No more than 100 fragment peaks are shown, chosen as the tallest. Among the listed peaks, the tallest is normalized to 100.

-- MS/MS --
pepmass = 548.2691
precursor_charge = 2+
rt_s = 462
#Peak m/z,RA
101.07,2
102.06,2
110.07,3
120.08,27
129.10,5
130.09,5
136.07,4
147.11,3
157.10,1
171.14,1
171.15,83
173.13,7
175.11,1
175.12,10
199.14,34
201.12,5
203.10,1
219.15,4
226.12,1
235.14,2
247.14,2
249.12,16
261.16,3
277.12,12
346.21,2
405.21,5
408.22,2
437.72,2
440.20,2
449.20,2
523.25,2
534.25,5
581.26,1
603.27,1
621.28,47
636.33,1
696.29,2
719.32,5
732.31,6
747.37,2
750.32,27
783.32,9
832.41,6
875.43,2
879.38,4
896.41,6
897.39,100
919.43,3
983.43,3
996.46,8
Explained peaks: y1 +R at 175.12, y3 +TE at 405.21, y4 +E at 534.25, y5 +S at 621.28, y6 +Q[+0.9840] at 750.32, y7 +F at 897.39, y7^2 at 449.20, y8 +V at 996.46, b2 +VV at 199.14, b3 +F at 346.21, y5-H2O at 603.27, y6-H2O at 732.31, y7-H2O at 879.38, y7-H2O^2 at 440.20, a2 at 171.15, int(VF-CO) at 219.15, int(VF) at 247.14, int(FQ[+0.9840]-CO) at 249.12, int(FQ[+0.9840]) at 277.12, imm(E) at 102.06, imm(F) at 120.08
Top hit: VVFQ[+0.9840]SETER
Confidence: 0.99
Other possibilities: nothing close
Formula: C47H74N12O18 | Monoisotopic mass: 1094.5244 Da | Mass error: -0.7 ppm | Matched intensity: 81% | Bonds covered: 7 of 8 | Protein match: Myosin-2 heavy chain (mhcA, P08799) | Protein positions: 268-276 | Taxon: Dictyostelium discoideum

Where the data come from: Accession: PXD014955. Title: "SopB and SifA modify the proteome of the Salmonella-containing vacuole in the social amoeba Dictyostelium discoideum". Organisms in this study: Dictyostelium discoideum and Salmonella enterica subsp. enterica serovar Typhimurium str. 14028S. Sample details: fraction: gel slice 2. enzyme=trypsin. Tandem mass spectra were obtained on Q Exactive by means of HCD fragmentation.